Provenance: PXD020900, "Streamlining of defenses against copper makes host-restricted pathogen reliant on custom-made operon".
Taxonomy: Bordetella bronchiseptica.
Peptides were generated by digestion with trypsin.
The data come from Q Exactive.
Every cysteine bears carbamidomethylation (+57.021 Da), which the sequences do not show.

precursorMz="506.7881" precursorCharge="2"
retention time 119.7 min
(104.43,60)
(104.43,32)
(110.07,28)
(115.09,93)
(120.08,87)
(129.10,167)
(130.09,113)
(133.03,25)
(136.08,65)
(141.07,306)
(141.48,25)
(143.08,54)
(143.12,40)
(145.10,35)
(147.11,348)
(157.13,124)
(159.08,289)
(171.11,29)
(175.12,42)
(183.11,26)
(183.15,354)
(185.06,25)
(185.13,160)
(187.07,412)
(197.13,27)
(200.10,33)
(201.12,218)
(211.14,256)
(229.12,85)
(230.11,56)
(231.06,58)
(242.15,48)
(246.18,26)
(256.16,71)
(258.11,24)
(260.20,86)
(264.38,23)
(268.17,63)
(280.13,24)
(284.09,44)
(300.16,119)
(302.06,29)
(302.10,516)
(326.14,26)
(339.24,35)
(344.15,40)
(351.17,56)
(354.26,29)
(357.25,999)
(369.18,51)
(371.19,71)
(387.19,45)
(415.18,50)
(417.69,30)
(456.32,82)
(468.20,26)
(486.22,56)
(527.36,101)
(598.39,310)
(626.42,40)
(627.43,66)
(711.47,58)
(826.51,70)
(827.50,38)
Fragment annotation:
115.09: int. AA-CO
129.10: y1-H2O
130.09: y1-NH3
143.08: int. AA
143.12: int. AV-CO
147.11: y1
157.13: int. LA-CO
159.08: a2
171.11: int. AV
183.15: int. PI-CO
185.13: int. LA
187.07: b2
197.13: int. VP
201.12: int. DL-CO
211.14: int. PI
229.12: int. DL
231.06: int. DD
242.15: int. AAV
256.16: int. LAA
260.20: y2
268.17: int. AVP
284.09: b3-H2O
300.16: int. DLA
302.10: b3
339.24: y3-H2O
344.15: int. DDL
357.25: y3
371.19: int. DLAA
387.19: a4
415.18: b4
456.32: y4
468.20: b5-H2O
486.22: b5
527.36: y5
598.39: y6
711.47: y7
Call: ADDLAAVPIK [99%]
Monoisotopic mass: 1011.5601 Da; Mass error: +1.6 ppm; From protein: Beta-ketoadipyl-CoA thiolase (pcaF, A0ABR4RCN1); Species: Bordetella bronchiseptica; Residues whose order the peaks leave open: A1-D2